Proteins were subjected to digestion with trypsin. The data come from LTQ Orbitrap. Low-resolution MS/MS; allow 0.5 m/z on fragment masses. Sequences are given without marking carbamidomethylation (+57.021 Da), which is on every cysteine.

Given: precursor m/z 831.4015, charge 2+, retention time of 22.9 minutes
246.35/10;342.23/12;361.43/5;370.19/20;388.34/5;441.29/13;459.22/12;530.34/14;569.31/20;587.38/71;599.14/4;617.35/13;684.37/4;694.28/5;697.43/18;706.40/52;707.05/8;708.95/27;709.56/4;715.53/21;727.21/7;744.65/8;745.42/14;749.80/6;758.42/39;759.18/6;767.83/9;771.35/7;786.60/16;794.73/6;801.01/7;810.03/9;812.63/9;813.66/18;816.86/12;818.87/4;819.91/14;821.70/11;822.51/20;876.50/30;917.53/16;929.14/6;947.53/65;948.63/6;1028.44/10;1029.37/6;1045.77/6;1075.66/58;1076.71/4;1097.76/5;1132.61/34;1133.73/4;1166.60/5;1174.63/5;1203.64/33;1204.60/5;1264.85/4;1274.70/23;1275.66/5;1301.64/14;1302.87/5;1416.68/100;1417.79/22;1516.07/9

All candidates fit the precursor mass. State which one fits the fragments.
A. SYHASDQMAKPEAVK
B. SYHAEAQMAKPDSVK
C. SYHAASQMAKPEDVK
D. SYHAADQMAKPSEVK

C, sequence SYHAASQMAKPEDVK. b and y ions matched: 10 for A, 11 for B, 24 for C and 12 for D.

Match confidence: 99%
Fragment matches: y(2) = 246.35; y(3) = 361.43; y(5) = 587.38; y(6) = 715.53; y(7) = 786.60; y(8) = 917.53; y(10) = 1132.61; y(11) = 1203.64; y(12) = 1274.70; y(13)^2 = 706.40; b(3) = 388.34; b(4) = 459.22; b(5) = 530.34; b(6) = 617.35; b(7) = 745.42; b(8) = 876.50; b(9) = 947.53; b(10) = 1075.66; b(12) = 1301.64; b(13) = 1416.68; b(13)^2 = 708.95; b(14)^2 = 758.42; y(5)-H2O = 569.31; b(3)-H2O = 370.19; b(4)-H2O = 441.29; y(6)-H2O or y(13)-H2O^2 = 697.43; precursor-H2O^2 = 822.51; b(9) 13C = 948.63; b(10) 13C = 1076.71; y(10) 13C = 1133.73; y(11) 13C = 1204.60; y(12) 13C = 1275.66; b(13) 13C = 1417.79